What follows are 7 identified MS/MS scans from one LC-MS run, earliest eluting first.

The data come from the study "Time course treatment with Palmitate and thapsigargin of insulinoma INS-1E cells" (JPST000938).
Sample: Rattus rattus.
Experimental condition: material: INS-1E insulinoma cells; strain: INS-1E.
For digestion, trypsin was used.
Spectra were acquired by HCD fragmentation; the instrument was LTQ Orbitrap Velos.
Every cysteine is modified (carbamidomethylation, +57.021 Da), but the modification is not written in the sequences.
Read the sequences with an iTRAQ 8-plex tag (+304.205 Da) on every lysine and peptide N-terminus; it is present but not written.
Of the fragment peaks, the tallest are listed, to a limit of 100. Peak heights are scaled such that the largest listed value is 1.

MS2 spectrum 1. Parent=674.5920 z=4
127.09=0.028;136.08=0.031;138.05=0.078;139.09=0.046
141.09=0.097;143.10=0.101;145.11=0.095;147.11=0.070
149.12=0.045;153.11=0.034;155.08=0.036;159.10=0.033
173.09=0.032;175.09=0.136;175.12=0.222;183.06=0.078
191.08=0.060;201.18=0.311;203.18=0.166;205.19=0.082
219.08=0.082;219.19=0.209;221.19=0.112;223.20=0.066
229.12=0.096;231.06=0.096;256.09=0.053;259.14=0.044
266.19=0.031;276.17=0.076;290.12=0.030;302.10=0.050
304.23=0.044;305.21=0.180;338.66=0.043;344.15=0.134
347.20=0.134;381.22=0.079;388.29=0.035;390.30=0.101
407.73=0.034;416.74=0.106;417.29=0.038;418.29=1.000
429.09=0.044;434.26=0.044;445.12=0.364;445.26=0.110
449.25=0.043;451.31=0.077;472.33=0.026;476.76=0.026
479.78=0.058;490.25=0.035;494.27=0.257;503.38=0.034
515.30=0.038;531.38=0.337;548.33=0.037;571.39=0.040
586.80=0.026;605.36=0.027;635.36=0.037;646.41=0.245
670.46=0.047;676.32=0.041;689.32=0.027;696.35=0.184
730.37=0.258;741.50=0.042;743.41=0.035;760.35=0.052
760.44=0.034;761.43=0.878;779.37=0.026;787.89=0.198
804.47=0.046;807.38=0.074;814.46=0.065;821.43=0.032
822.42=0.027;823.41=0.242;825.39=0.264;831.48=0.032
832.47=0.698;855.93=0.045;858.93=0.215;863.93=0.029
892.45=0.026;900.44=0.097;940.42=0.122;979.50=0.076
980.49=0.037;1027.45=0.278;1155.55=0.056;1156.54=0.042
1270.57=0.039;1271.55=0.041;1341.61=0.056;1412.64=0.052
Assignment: LLDDAM[+15.9949]AADKSDEW[+15.9949]FATR, 0.90
Fragment annotation:
y1	175.12
y2	276.17
y3	347.20
y4	494.27
y5	696.35
y6	825.39
y7	940.42
y8	1027.45
y9 2+	730.37
y10 2+	787.89
y11 2+	823.41
y12 2+	858.93
b1	418.29
b2	531.38
b3	646.41
b4	761.43
b5	832.47
b6	979.50
y2-NH3	259.14
y6-H2O	807.38
y10-NH3 2+	779.37
b4-H2O	743.41
b5-H2O	814.46
a1	390.30
a2	503.38
a5	804.47
int(AT-H2O)	155.08
int(AT)	173.09
int(AM[+15.9949]-CO)	191.08
int(AM[+15.9949])	219.08
int(LD)	229.12
int(DD)	231.06
int(AM[+15.9949]A)	290.12
int(DDA)	302.10
int(LDD)	344.15
int(DK)	548.33
int(DKS)	635.36
tag ion	305.21
b6 M+1	980.49

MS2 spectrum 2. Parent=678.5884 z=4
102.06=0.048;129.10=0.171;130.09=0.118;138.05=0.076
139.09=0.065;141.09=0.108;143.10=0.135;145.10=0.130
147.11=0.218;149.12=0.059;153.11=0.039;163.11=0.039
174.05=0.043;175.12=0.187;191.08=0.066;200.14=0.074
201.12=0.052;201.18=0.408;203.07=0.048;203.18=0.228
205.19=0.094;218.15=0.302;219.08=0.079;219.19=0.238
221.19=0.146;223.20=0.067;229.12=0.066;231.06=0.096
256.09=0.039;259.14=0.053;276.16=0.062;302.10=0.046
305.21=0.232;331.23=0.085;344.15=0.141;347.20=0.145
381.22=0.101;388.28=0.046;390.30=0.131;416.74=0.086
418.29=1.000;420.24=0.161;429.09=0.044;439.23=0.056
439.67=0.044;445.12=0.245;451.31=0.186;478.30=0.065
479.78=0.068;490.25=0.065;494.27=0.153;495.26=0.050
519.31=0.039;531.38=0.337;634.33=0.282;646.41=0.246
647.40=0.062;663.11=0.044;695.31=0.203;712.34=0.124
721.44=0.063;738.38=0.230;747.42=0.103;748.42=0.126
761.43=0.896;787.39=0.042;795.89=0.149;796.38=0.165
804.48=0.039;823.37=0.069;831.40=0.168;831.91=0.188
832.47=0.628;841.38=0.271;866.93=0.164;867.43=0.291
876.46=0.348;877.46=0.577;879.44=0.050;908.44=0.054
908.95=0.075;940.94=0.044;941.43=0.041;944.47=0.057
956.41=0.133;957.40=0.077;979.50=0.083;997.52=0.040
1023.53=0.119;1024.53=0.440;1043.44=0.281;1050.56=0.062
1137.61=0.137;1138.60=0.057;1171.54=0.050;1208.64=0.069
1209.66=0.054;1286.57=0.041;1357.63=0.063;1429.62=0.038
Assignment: LLDDAM[+15.9949]AADKSDEW[+31.9898]FATR, 0.90
Fragment annotation:
y1	175.12
y2	276.16
y3	347.20
y4	494.27
y5	712.34
y6	841.38
y7	956.41
y8	1043.44
y9 2+	738.38
y10 2+	795.89
y11 2+	831.40
y12 2+	866.93
b1	418.29
b2	531.38
b3	646.41
b4	761.43
b5	832.47
b6	979.50
b7	1050.56
y2-NH3	259.14
y5-NH3	695.31
y6-H2O	823.37
y10-NH3 2+	787.39
a1	390.30
a5	804.48
int(DDA)	302.10
int(LDD)	344.15
Imm-E	102.06
tag ion	305.21
b3 M+1	647.40
y10 2+ M+1	796.38
y11 2+ M+1	831.91
y12 2+ M+1	867.43
y7 M+1	957.40

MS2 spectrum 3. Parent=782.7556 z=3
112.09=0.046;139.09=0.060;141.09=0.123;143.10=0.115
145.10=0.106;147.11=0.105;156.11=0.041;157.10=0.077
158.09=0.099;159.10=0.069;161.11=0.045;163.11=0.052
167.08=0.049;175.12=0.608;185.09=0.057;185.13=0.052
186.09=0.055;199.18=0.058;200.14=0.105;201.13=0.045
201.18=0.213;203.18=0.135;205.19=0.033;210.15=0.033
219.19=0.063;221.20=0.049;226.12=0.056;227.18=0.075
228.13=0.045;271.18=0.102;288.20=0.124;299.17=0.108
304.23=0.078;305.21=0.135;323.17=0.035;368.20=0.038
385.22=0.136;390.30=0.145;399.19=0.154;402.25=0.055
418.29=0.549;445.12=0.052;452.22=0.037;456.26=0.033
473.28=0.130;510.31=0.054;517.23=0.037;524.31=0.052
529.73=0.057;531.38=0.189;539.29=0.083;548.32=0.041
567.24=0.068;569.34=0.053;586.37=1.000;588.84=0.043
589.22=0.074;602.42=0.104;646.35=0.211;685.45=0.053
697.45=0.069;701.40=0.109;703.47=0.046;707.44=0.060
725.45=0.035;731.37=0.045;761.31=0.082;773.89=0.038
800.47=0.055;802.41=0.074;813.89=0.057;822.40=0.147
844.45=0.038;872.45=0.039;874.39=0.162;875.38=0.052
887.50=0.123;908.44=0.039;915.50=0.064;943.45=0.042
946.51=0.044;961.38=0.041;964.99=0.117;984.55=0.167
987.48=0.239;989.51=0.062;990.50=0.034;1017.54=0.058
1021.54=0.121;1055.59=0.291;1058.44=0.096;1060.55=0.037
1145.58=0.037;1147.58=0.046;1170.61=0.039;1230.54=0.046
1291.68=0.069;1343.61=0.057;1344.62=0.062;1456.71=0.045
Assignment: ILATPPQEDAPSVDIANIR, carrying a sodium ion in place of a proton (+21.982 Da) at an undetermined site, 0.90
Fragment annotation:
y1	175.12
y2	288.20
y3	402.25
y4	473.28
y5	586.37
y6	701.40
y7	800.47
y8	887.50
y9	984.55
y10	1055.59
y11	1170.61
y14 2+	773.89
y15 2+	822.40
y17 2+	908.44
y18 2+	964.99
b1	418.29
b2	531.38
b3	602.42
b4	703.47
b9	1291.68
y1-NH3	158.09
y2-NH3	271.18
y3-NH3	385.22
y4-NH3	456.26
y5-NH3	569.34
y15-NH3 2+	813.89
b4-H2O	685.45
a1	390.30
int(PS-CO)	157.10
int(PS-H2O)	167.08
int(PS)	185.09
int(LA)	185.13
int(AN)	186.09
int(NI-CO)	200.14
int(PQ)	226.12
int(NI)	228.13
int(IAN)	299.17
int(PPQ)	323.17
int(PSVD)	399.19
int(PPQE[+21.9819]D)	589.22
Imm-R-NH3	112.09
tag ion	305.21

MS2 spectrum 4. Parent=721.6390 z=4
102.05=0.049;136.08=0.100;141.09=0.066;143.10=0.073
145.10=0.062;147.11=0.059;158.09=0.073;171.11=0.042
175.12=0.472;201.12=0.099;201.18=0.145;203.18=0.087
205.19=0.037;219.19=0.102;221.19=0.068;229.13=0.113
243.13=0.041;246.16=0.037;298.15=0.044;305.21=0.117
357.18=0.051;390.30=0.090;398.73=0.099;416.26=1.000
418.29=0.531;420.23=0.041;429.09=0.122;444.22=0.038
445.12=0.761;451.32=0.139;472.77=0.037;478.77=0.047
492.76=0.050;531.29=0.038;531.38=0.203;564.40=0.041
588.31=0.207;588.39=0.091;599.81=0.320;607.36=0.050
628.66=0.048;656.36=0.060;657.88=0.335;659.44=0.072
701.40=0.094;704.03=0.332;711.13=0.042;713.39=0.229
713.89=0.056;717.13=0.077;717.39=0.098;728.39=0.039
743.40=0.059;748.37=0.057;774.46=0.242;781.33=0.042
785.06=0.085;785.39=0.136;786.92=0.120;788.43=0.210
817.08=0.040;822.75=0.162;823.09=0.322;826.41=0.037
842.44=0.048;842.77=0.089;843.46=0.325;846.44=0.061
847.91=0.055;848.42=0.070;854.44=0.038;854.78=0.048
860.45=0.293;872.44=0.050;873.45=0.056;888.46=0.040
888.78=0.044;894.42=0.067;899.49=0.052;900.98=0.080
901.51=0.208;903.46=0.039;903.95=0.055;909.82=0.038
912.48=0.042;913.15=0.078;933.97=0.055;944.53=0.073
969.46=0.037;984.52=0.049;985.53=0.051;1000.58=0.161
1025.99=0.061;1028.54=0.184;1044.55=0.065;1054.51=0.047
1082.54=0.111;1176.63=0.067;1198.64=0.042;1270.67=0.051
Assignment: ILGADTSVDLEETGRVLSIGDGIAR, carrying a sodium ion in place of a proton (+21.982 Da) at an undetermined site, 0.90
Fragment annotation:
y1	175.12
y2	246.16
y4	416.26
y5	531.29
y6	588.31
y7	701.40
y8	788.43
y9	901.51
y10	1000.58
y12 2+	607.36
y13 2+	657.88
y15 2+	786.92
y16 2+	843.46
y17 2+	900.98
y20 2+	1044.55
y23 3+	785.06
y24 3+	822.75
b1	418.29
b2	531.38
b4	659.44
b7	984.52
b9	1198.64
y1-NH3	158.09
y2-NH3	229.13
y14-H2O 2+	713.39
y14-NH3 2+	713.89
y19-NH3 2+	985.53
b15-NH3 2+	933.97
a1	390.30
precursor-H2O 4+	717.13
precursor-NH3 4+	717.39
int(LG)	171.11
int(LS)	201.12
int(LE)	243.13
int(DGIA)	357.18
int(ETGR)	444.22
Imm-E	102.05
tag ion	305.21
y23 3+ M+1	785.39
y24 3+ M+1	823.09

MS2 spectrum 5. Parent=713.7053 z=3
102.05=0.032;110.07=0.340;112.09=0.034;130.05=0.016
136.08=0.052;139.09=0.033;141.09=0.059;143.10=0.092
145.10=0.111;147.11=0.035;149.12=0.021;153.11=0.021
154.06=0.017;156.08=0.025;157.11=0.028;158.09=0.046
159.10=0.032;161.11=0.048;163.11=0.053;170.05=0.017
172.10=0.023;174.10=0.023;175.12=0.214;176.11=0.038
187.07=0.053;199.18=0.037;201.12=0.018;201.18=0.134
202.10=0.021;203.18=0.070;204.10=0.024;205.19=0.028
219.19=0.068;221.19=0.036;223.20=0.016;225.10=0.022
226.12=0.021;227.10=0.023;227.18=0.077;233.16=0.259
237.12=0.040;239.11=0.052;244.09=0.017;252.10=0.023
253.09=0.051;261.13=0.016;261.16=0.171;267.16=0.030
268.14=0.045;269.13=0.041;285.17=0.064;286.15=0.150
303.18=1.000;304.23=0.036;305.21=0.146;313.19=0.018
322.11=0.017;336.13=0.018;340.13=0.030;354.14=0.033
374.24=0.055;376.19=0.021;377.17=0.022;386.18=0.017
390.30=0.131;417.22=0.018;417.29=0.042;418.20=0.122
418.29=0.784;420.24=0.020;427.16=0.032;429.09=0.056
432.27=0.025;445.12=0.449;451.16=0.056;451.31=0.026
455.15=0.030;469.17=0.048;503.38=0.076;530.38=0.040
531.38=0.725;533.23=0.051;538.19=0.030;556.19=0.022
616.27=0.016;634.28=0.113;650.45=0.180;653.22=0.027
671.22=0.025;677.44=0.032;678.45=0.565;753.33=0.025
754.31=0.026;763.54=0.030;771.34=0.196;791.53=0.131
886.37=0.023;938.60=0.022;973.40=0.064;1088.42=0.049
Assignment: ILFIFIDSDHTDN[+0.9840]QR, 0.99
Fragment annotation:
y1	175.12
y2	303.18
y3	418.20
y4	533.23
y5	634.28
y6	771.34
y6 2+	386.18
y7	886.37
y8	973.40
y9	1088.42
b1	418.29
b2	531.38
b3	678.45
b4	791.53
b5	938.60
y1-H2O	157.11
y1-NH3	158.09
y2-H2O	285.17
y2-NH3	286.15
y5-H2O	616.27
y6-H2O	753.33
y6-NH3	754.31
y6-H2O 2+	377.17
a1	390.30
a2	503.38
a3	650.45
a4	763.54
int(DH-CO)	225.10
int(LF-CO)	233.16
int(HT)	239.11
int(N[+0.9840]Q)	244.09
int(DH)	253.09
int(LF)	261.16
int(SDH-H2O)	322.11
int(DHT-H2O)	336.13
int(SDH)	340.13
int(DHT)	354.14
int(LFI)	374.24
int(FID)	376.19
int(DSDH)	455.15
int(DHTD)	469.17
Imm-H	110.07
Imm-R-NH3	112.09
tag ion	305.21

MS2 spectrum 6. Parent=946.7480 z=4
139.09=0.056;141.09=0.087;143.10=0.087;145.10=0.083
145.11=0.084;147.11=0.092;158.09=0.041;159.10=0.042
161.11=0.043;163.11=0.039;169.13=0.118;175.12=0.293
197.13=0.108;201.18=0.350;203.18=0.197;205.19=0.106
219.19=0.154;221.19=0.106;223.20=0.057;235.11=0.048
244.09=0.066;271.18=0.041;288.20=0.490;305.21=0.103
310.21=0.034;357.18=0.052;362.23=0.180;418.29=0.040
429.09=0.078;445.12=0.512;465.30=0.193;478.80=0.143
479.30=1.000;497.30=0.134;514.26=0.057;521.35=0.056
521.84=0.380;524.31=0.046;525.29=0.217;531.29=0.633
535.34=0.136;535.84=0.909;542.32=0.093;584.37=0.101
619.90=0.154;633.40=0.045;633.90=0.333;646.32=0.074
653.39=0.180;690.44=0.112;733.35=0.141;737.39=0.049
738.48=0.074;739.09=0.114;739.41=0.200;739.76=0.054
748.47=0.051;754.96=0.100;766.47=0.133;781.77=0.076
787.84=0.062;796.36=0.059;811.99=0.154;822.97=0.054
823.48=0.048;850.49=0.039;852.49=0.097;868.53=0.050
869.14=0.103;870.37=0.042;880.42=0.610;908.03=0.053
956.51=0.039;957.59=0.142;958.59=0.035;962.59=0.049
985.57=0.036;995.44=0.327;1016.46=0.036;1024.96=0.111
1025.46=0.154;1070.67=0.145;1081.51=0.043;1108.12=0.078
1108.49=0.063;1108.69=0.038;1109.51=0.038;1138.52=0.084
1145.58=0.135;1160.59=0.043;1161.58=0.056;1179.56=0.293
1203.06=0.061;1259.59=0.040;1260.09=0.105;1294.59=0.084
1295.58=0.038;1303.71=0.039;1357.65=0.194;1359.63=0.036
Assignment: GYKIPVIENLGATLDQFDAIDFSDNEIR + a sodium ion in place of a proton (+21.982 Da) (site open), 0.90
Fragment annotation:
y1	175.12
y2	288.20
y4	531.29
y5	646.32
y6	733.35
y7	880.42
y8	995.44
y10	1179.56
y11	1294.59
y18 2+	1024.96
y19 2+	1081.51
y20 2+	1138.52
y21 2+	1203.06
y22 2+	1259.59
y24 2+	1357.65
b1	362.23
b2	525.29
b3	957.59
b3 2+	479.30
b4	1070.67
b4 2+	535.84
b5 2+	584.37
b6 2+	633.90
b7 2+	690.44
b8 2+	754.96
b9 2+	811.99
b10 2+	868.53
b15 2+	1108.12
y1-NH3	158.09
y2-NH3	271.18
y4-NH3	514.26
y18-NH3 2+	1016.46
a2	497.30
int(PV-CO)	169.13
int(PV)	197.13
int(FS)	235.11
int(EN)	244.09
int(IPV)	310.21
int(IEN)	357.18
tag ion	305.21
b3 M+1	958.59
y18 2+ M+1	1025.46
y22 2+ M+1	1260.09
y11 M+1	1295.58

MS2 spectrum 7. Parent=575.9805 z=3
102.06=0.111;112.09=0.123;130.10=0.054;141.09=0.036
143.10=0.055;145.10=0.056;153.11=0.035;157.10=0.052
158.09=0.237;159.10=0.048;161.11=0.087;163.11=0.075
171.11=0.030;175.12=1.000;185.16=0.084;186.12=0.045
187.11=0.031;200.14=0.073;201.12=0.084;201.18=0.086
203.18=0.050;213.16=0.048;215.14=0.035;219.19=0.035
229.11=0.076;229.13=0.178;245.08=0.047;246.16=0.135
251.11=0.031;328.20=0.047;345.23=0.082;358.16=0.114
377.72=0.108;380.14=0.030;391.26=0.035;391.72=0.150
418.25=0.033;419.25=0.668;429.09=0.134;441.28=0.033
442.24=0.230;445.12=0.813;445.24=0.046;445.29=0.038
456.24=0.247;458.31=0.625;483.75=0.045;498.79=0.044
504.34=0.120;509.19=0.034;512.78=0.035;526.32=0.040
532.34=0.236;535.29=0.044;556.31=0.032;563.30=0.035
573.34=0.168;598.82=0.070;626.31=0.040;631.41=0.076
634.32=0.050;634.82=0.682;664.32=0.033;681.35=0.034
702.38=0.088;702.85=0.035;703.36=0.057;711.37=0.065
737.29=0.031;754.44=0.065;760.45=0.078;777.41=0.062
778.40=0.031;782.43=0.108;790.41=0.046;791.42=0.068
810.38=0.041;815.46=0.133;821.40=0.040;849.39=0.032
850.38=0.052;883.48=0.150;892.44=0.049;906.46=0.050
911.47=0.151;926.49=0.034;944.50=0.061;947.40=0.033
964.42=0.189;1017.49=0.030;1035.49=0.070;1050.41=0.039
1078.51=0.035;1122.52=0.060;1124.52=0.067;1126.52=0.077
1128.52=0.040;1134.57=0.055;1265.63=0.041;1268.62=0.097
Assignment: NIVEEIEDLVAR and a sodium ion in place of a proton (+21.982 Da), position not fixed by the fragments, 0.90
Fragment annotation:
y1	175.12
y2	246.16
y3	345.23
y4	458.31
y5	573.34
y6	702.38
y7	815.46
y8	944.50
b1	419.25
b2	532.34
b3	631.41
b4	782.43
b5	911.47
b8	1268.62
y1-NH3	158.09
y2-NH3	229.13
y3-NH3	328.20
y4-NH3	441.28
y5-NH3	556.31
y8-H2O	926.49
y9-NH3	1078.51
a1	391.26
a2	504.34
a4	754.44
a5	883.48
int(VA)	171.11
int(IV-CO)	185.16
int(DL-CO)	201.12
int(IV)	213.16
int(DL)	229.11
int(ED)	245.08
int(IED)	358.16
int(VE[+21.9819]E)	380.14
Imm-E	102.06
Imm-R-NH3	112.09